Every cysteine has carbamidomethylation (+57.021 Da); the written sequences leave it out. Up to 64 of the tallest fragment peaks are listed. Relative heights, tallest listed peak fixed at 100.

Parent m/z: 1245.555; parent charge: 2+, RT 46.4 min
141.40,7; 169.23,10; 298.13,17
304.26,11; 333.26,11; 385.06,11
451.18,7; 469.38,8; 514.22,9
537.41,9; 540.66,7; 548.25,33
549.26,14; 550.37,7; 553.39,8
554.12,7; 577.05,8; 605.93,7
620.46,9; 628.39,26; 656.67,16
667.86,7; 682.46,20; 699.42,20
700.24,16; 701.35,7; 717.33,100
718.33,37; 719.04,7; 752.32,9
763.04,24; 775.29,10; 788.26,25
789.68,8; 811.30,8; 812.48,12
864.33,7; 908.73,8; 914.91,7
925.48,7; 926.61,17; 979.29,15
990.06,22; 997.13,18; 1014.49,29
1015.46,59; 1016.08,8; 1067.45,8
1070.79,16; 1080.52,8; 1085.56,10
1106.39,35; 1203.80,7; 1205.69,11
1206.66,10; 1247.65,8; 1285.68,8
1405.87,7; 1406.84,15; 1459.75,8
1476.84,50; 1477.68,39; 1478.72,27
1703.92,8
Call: FREN[+0.9840]GSAGASQVEAAPEAPASEENA
Certainty: probable, 95%
Modified residues: deamidation on N4; Molecular formula: C102H156N30O43; Matched intensity: 52%; Bond coverage: 12 of 24; Protein match: Large ribosomal subunit protein uL3 (rplC, A9W4Q1); Species: Methylorubrum extorquens; Order not shown by the fragments: F1-R2, E3-N4, G5-Q11, P16-E17, A20-S21, E23-A25
Marked peaks: 304.26: b2; 333.26: y3; 548.25: b4; 620.46: y6; 667.86: b13^2; 699.42: y7-18; 717.33: y7; 718.33: y7 M+1; 788.26: y8; 1014.49: y10; 1015.46: b21^2; 1067.45: y11-18; 1085.56: y11; 1106.39: b11; 1205.69: b12; 1206.66: b12 M+1; 1285.68: y13; 1405.87: b14; 1459.75: b15-17; 1476.84: b15; 1477.68: b15 M+1

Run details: Source species: Methylorubrum extorquens PA1. Conditions of this sample: strain: PA1; material: bacterial cells. The digestion used trypsin. Mass spectrometer Orbitrap Fusion, fragmentation HCD. Low-resolution MS/MS; allow 0.5 m/z on fragment masses.